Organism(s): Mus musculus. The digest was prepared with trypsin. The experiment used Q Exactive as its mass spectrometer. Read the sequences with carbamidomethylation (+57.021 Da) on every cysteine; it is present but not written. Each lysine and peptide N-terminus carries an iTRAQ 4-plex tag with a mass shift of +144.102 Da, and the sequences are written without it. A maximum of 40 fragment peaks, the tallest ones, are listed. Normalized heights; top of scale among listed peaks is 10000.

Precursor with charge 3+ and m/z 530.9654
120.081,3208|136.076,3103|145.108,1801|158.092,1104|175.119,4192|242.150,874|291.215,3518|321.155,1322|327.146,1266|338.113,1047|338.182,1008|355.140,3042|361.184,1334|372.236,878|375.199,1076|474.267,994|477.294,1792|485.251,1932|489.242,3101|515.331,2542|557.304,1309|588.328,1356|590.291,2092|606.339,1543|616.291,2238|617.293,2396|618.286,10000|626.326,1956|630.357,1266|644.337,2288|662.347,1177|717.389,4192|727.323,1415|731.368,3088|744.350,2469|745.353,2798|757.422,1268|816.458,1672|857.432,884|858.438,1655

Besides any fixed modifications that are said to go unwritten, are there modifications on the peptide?
No reportable modification.

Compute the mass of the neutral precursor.
The calculation (m/z − 1.00728) × 3 returns 1589.874 Da.

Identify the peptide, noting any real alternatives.
DTITSIVSDLNIR [almost certain]

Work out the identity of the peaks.
y1 = 175.119 | y6 = 717.389 | y4 = 515.331 | b5-H2O = 644.337 | whole tag = 145.108 | y7 = 816.458 | b2 = 361.184 | b4-H2O = 557.304 | b6-H2O = 757.422 | y5 = 630.357 | b5 = 662.347 | y1-NH3 = 158.092 | b3 = 474.267

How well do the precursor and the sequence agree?
Compared with the calculated m/z (530.9655), the error amounts to -0.2 ppm.

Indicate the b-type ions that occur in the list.
b2, b3 and b5.

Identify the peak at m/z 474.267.
At m/z 474.267: b3, corresponding to the first 3 residues (DTI), charge 1+.